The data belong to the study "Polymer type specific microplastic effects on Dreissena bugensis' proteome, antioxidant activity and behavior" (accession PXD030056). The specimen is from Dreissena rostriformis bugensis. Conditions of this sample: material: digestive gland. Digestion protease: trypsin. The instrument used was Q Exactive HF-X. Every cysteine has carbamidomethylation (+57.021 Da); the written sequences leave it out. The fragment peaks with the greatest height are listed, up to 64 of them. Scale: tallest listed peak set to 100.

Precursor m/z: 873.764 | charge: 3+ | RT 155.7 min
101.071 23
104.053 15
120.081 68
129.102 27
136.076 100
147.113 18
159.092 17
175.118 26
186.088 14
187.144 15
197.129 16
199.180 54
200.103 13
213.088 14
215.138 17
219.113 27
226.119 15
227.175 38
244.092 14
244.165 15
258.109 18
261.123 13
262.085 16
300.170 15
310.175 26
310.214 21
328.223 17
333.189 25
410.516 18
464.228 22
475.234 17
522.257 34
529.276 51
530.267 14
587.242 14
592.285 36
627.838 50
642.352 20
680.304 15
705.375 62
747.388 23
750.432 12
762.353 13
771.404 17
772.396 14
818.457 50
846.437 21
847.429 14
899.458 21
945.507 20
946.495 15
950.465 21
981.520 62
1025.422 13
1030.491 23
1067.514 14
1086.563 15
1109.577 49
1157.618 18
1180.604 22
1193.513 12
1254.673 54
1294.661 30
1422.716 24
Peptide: M(+15.99)NSFLAVAQGSNEPPYFLEVVYK
ID confidence: probable, 90%
Explained intensity: 28%
Protein match: Cytosol aminopeptidase (DPMN_167154, A0A9D4IYI9)
Residues: 228-250
Precursor neutral mass: 2618.270 Da
Residues the ladder does not order: M1-N2, S3-A6, V7-E13, P15-F17, L18-V21
Peak annotations:
101.071 23 [imm. Q]
104.053 15 [imm. M]
120.081 68 [imm. F]
129.102 27 [y1-H2O]
136.076 100 [imm. Y]
147.113 18 [y1]
159.092 17 [?]
175.118 26 [?]
186.088 14 [?]
187.144 15 [?]
197.129 16 [?]
199.180 54 [?]
200.103 13 [?]
213.088 14 [?]
215.138 17 [?]
219.113 27 [?]
226.119 15 [?]
227.175 38 [?]
244.092 14 [?]
244.165 15 [?]
258.109 18 [?]
261.123 13 [?]
262.085 16 [b2]
300.170 15 [?]
310.175 26 [y2]
310.214 21 [?]
328.223 17 [?]
333.189 25 [?]
410.516 18 [?]
464.228 22 [?]
475.234 17 [?]
522.257 34 [?]
529.276 51 [?]
530.267 14 [?]
587.242 14 [?]
592.285 36 [?]
627.838 50 [y10²⁺]
642.352 20 [?]
680.304 15 [b6]
705.375 62 [?]
747.388 23 [?]
750.432 12 [y6]
762.353 13 [b7-NH3]
771.404 17 [?]
772.396 14 [?]
818.457 50 [?]
846.437 21 [?]
847.429 14 [?]
899.458 21 [?]
945.507 20 [?]
946.495 15 [?]
950.465 21 [?]
981.520 62 [?]
1025.422 13 [?]
1030.491 23 [?]
1067.514 14 [?]
1086.563 15 [?]
1109.577 49 [?]
1157.618 18 [y9]
1180.604 22 [?]
1193.513 12 [?]
1254.673 54 [y10]
1294.661 30 [?]
1422.716 24 [?]
Probable co-eluting peptide: IITITGTEEQIQNAQYLLQMSAR (3+), giving y1 175.118, b2 227.175, b3 328.223, y3 333.189, y4 464.228, y5 592.285, y7 818.457, y8 981.520, b10 1086.563, y9 1109.577, y10 1180.604, y12 1422.716